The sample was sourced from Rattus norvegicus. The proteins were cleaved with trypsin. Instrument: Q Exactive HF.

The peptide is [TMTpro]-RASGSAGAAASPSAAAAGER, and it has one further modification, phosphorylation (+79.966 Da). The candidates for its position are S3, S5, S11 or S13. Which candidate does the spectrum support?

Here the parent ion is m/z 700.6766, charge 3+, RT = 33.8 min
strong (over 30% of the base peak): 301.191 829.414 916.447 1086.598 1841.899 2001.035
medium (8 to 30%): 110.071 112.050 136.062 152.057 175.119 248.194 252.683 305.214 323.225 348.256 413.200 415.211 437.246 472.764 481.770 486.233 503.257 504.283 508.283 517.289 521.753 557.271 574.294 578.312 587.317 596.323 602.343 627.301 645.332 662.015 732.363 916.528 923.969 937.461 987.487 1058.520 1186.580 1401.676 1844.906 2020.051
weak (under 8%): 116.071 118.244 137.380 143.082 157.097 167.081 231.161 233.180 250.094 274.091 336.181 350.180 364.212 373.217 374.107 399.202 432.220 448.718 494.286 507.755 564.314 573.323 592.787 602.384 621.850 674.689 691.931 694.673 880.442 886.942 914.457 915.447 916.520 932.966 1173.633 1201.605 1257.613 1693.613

The residue carrying it is S3: [TMTpro]-RAS[Phospho]GSAGAAASPSAAAAGER. ion(s): b_3^2 at 350.180 and y_17 at 1401.676 | fits: S3 | does not fit: S5. A modification at S3 accounts for b_8^2 at 521.753, y_10 at 916.447 and y_11 at 987.487, whereas one at S11 does not. Judged by y_9 at 829.414, y_10 at 916.447 and y_11 at 987.487, the fit is to S3 and not to S13.

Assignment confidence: 98%
Peak annotations:
829.41  y_9
916.45  y_10
301.19  b_3-98^2
1086.60  b_10-98
987.49  y_11
175.12  y_1
521.75  b_8^2
508.28  b_9-98^2
732.36  y_8
645.33  y_7
472.76  b_8-98^2
1058.52  y_12
574.29  y_6
557.27  b_9^2
587.32  b_11-98^2
1186.58  y_14
503.26  y_5
627.30  b_11-18^2
413.20  b_5-18^2
486.23  b_7^2
415.21  y_9^2
305.21  tag ion
1401.68  y_17
437.25  b_7-98^2
1173.63  b_11-98
432.22  y_4
143.08  AA internal
694.67  parent-18^3
1257.61  y_15
448.72  b_6-18^2
231.16  b_1^2
592.79  b_10^2
373.22  b_5-98^2
350.18  b_3^2